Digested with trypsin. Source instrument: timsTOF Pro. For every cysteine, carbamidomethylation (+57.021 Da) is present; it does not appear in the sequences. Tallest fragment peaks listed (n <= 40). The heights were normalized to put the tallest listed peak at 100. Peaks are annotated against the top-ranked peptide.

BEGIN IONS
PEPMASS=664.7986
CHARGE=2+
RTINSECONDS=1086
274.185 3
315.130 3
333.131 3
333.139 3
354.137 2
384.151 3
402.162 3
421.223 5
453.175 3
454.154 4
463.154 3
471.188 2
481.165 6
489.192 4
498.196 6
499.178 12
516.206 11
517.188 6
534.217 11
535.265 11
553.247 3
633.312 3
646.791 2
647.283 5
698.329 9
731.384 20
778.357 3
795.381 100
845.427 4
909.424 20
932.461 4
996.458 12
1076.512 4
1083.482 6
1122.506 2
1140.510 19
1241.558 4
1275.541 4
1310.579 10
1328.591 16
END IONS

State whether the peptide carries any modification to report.
Yes, list oxidation on M10.

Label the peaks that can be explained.
274.185,y2 +VR
421.223,y3 +M[+15.9949]
535.265,y4 +N
698.329,y5 +Y
795.381,y6 +P
909.424,y7 +N
996.458,y8 +S
1083.482,y9 +S
1140.510,y10 +G
1241.558,y11 +T
333.139,b4
534.217,b6 +SN
731.384,y6-CH4SO
778.357,y6-NH3
845.427,y7-CH4SO
932.461,y8-CH4SO
1076.512,y10-CH4SO
1122.506,y10-H2O
315.130,b4-H2O
402.162,b5-H2O
516.206,b6-H2O
517.188,b6-NH3
1328.591,precursor

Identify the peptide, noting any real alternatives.
STGSSNPYNM[+15.9949]VR, 99%